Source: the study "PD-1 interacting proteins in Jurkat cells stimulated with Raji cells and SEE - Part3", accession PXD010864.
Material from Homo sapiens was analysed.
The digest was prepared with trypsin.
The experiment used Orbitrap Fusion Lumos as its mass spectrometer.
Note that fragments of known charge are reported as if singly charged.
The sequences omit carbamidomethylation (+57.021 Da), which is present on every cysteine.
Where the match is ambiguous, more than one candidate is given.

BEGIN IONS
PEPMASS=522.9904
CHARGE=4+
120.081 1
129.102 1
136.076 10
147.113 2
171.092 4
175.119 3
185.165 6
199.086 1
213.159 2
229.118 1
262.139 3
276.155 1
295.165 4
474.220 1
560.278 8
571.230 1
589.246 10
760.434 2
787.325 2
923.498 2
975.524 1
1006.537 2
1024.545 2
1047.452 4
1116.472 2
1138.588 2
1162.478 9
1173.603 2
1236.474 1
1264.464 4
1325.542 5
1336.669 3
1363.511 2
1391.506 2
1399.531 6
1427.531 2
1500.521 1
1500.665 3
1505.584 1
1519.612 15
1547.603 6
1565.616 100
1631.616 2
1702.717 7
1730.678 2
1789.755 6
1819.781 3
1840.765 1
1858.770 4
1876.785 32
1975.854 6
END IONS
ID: IVSSSDVGHDEYSTQSLVK with a calcium ion in place of two protons (+37.947 Da); the site is not settled [0.40]
Measured neutral mass: 2087.932 Da
Peaks accounted for:
| m/z | ion |
|---|---|
| 147.113 | y1 |
| 1702.717 | y15 |
| 1789.755 | y16 |
| 1876.785 | y17 |
| 1975.854 | y18 |
| 213.159 | b2 |
| 1730.678 | b16 |
| 129.102 | y1-H2O |
| 1858.770 | y17-H2O |
| 185.165 | a2 |
| 136.076 | Imm-Y |